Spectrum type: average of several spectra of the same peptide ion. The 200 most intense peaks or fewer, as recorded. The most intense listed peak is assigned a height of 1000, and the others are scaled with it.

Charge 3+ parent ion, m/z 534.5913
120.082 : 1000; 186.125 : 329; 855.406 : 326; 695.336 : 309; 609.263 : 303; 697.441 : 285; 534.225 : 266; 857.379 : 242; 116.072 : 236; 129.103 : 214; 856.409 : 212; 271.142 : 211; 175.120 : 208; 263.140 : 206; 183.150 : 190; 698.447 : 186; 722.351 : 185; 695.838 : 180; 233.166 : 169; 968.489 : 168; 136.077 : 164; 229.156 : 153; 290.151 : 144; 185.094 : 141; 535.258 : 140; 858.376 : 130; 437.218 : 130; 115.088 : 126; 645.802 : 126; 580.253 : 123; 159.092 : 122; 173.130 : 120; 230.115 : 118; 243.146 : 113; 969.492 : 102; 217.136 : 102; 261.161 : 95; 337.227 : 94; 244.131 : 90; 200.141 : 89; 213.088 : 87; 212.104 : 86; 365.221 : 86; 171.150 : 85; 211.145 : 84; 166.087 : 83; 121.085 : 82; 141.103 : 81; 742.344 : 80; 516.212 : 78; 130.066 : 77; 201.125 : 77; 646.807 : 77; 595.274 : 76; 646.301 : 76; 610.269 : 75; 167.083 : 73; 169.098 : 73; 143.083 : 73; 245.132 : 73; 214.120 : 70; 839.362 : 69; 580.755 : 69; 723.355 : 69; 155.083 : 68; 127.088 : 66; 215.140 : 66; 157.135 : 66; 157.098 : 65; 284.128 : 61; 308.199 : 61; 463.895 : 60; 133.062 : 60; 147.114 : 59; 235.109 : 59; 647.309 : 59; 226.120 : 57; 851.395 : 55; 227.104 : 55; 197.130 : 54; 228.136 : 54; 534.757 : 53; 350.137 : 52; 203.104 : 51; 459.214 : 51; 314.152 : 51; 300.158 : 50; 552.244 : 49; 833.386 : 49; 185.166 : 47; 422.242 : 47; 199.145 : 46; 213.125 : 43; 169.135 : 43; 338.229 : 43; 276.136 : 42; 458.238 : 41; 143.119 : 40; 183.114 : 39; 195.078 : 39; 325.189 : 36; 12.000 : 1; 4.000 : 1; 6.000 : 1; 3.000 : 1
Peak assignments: 175.120 y1, 437.218 y3, 552.244 y4, 609.263 y5, 722.351 y6, 143.083 b2, 290.151 b3, 833.386 y7-NH3, 115.088 a2, 350.137 internal SDF, 120.082 Imm-F, 121.085 Imm-F 13C, 610.269 y5 13C, 723.355 y6 13C
Proposed peptides:
1. AAFISDFQLGDFDR (prob. 99%)
Mods: none
Cleavages seen: 7 of 13
From protein: Sorbitol-6-phosphate 2-dehydrogenase (srlD, P05707)
Location: 94-107
Organism: Escherichia coli
Residues whose order the peaks leave open: I4-Q8, F12-D13

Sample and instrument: The biological source of the sample is Escherichia coli. Fragmentation used: HCD.